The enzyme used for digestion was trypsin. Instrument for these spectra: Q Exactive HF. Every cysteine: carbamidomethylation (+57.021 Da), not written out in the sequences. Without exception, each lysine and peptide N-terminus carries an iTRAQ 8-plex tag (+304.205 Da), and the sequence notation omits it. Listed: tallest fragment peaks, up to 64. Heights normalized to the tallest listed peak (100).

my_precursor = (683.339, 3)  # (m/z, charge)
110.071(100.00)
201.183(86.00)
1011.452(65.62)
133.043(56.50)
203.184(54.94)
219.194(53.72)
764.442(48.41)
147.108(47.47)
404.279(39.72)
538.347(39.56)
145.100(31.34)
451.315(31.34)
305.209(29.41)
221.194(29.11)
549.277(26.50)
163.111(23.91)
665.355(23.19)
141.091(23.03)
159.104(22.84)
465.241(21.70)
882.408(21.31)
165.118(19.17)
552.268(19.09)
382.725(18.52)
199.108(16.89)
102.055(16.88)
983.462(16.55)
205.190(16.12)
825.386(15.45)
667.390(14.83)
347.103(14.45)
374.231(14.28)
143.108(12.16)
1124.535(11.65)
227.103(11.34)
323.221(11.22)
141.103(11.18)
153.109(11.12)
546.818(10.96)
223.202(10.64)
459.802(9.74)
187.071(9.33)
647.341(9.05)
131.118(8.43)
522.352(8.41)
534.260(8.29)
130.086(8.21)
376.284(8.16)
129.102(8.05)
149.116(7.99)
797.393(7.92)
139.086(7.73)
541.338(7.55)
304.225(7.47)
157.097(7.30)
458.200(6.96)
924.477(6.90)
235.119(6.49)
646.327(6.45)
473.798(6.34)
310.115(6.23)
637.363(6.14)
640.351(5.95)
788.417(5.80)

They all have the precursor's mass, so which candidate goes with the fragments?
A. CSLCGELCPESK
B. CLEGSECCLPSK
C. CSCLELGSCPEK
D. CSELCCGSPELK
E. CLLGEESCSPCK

A, that is, CSLCGELCPESK. The b and y ions that match come to 13 for A, 3 for B, 6 for C, 3 for D and 2 for E.

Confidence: almost certain, 99%
Annotation: y1 +K (451.32) | y2 +S (538.35) | y3 +E (667.39) | y4 +P (764.44) | y4^2 (382.73) | y5 +C (924.48) | b1 +C (465.24) | b2 +S (552.27) | b3 +L (665.36) | b4 +C (825.39) | b5 +G (882.41) | b6 +E (1011.45) | b7 +L (1124.54) | b2-H2O (534.26) | b3-H2O (647.34) | a3 (637.36) | a4 (797.39) | int(CGE) (347.10) | imm E (102.06) | imm C(cam) (133.04) | whole tag (305.21)